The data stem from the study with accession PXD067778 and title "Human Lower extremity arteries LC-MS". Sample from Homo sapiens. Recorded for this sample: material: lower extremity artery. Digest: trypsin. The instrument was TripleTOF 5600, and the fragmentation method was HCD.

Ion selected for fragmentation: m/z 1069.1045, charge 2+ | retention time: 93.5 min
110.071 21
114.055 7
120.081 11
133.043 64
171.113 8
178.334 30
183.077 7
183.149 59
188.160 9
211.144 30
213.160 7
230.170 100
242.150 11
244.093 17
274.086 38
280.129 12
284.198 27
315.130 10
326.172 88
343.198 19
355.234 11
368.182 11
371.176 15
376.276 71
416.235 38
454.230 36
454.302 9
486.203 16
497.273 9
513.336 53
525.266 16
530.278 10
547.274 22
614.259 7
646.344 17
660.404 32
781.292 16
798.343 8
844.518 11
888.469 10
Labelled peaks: 110.071 immonium H | 114.055 b1+ | 120.081 immonium F | 133.043 immonium C(cam) | 230.170 intact tag | 242.150 int. AIG | 274.086 b2+ | 284.198 int. IGL | 315.130 int. DQA | 326.172 int. PLD | 355.234 int. AIGL | 371.176 int. C[+57.0215]PL | 376.276 y1+ | 454.230 int. PLDQ | 486.203 int. C[+57.0215]PLD | 513.336 y2+ | 525.266 int. PLDQA | 660.404 y3+ | 798.343 b7+ | 844.518 y5+
Rank 1: [+42.0106]-AC[+57.0215]PLDQAIGLLVAIFHK[+229.1629]
P(correct): 90%
Elemental formula: C96[13C]4H162N23[15N]O25S
Monoisotopic mass: 2136.1968 Da
Error: -1.1 ppm
Cleavages seen: 7 of 16
Protein: Protein S100-A6 (S100A6, P06703)
Precursor neutral mass: 2136.194 Da
Order taken from the database: P3-A7, I8-V12, A13-I14